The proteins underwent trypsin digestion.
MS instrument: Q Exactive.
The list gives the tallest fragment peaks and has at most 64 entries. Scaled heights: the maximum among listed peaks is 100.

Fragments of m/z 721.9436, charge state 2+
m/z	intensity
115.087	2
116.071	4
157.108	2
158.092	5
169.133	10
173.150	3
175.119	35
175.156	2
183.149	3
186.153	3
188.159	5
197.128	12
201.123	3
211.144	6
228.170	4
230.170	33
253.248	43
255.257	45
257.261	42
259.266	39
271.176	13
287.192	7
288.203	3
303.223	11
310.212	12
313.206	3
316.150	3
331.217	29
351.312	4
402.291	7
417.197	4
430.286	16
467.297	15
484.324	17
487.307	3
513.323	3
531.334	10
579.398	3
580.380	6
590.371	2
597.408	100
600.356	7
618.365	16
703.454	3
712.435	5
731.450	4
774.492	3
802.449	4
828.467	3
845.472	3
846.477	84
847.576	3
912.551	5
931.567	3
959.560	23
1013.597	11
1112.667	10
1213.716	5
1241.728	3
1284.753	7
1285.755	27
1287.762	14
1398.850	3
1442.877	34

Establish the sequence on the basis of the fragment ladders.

The precursor's neutral mass is 1441.873 Da, given m/z 721.9436 and charge 2+.

y ions in order from the C-terminus, measured from water plus a proton (19.018):
y1 175.119: +156.101 = R
y2 288.203: +113.084 = L/I
y4 484.324: +196.121 = possibly P + V
y5 597.408: +113.084 = L/I
y6 712.435: +115.027 = D
y8 912.551: +200.116 = possibly L/I + S, or T + V
y9 1013.597: +101.046 = T
y10 1112.667: +99.070 = V
Subtracting the last y ion from MH+: 330.21 = T with the terminal +229.16

We read the b series from the N-terminus, starting from a proton (1.007):
b1 331.217: +330.210 = T with the terminal +229.16
b2 430.286: +99.069 = V
b3 531.334: +101.048 = T
b4 618.365: +87.031 = S
b5 731.450: +113.085 = L/I
b6 846.477: +115.027 = D
b7 959.560: +113.083 = L/I

Putting the steps together: (+229.16)-TVTSLDL(196.121 Da)LR. This is not a full sequence. Read L as L or I.

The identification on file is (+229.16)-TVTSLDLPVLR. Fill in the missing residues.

PV accounts for the 196.121 gap (calc. 196.121).
Peptide mass: 1441.871 Da (calculated).

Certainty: very strong
Peak identities: 175.119 (y1+), 288.203 (y2+), 484.324 (y4+), 597.408 (y5+), 712.435 (y6+), 912.551 (y8+), 1013.597 (y9+), 1112.667 (y10+), 331.217 (b1+), 430.286 (b2+), 531.334 (b3+), 618.365 (b4+), 731.450 (b5+), 846.477 (b6+), 959.560 (b7+), 157.108 (y1-H2O+), 158.092 (y1-NH3+), 271.176 (y2-NH3+), 467.297 (y4-NH3+), 580.380 (y5-NH3+), 513.323 (b3-H2O+), 600.356 (b4-H2O+), 828.467 (b6-H2O+), 303.223 (a1+), 402.291 (a2+), 590.371 (a4+), 703.454 (a5+), 931.567 (a7+), 1442.877 (precursor+), 169.133 (PV-CO internal), 183.149 (LP-CO internal), 197.128 (PV internal), 201.123 (VT internal), 211.144 (LP internal), 310.212 (LPV internal), 316.150 (SLD internal), 417.197 (TSLD internal), 230.170 (cleaved tag)